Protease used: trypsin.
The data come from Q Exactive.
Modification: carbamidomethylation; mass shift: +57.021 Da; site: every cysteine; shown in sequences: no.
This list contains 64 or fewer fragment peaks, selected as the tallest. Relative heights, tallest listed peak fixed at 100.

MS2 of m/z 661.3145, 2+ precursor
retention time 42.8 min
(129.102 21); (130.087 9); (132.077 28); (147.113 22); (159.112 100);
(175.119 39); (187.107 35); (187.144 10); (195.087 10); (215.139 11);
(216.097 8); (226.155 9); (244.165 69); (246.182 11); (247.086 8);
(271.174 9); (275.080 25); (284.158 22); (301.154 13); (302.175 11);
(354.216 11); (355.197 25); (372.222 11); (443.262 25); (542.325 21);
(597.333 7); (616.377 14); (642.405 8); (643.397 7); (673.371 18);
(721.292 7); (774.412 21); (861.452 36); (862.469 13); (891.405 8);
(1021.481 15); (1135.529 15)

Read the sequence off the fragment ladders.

For precursor m/z 661.3145 and charge 2+: neutral mass 1320.614 Da.

The y ions, taken from the C-terminus, build up from water plus a proton (19.018):
y1 147.113: +128.095 = K
y2 244.165: +97.052 = P
y3 372.222: +128.057 = Q
y4 443.262: +71.040 = A
y5 542.325: +99.063 = V
y6 673.371: +131.046 = M
y7 774.412: +101.041 = T
y8 861.452: +87.040 = S
y9 1021.481: +160.029 = C(+57.02)
y10 1135.529: +114.048 = N
Last y -> MH+ (whole peptide): 186.09 = perhaps W, or S + V (order unknown)

b ladder from the N-terminus, baseline proton = 1.007:
b2 187.107: +186.100 = perhaps S + V (order unknown)
b3 301.154: +114.047 = N

So far the sequence reads {186.100}NCSTMVAQPK, with masses in place of the unread parts.

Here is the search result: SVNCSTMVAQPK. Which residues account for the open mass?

Gap 186.100 -> SV (186.100)
Its calculated mass is 1320.617 Da, and the precursor gives 1320.614.

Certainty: 0.99
Fragment ions:
ion	m/z
y1-H2O	129.102
y1-NH3	130.087
y1	147.113
a2	159.112
b2	187.107
y2-H2O	226.155
y2	244.165
NC-CO internal	247.086
NC internal	275.080
b3	301.154
y3-H2O	354.216
y3-NH3	355.197
y3	372.222
y4	443.262
y5	542.325
y6	673.371
y7	774.412
y8	861.452
y9	1021.481
y10	1135.529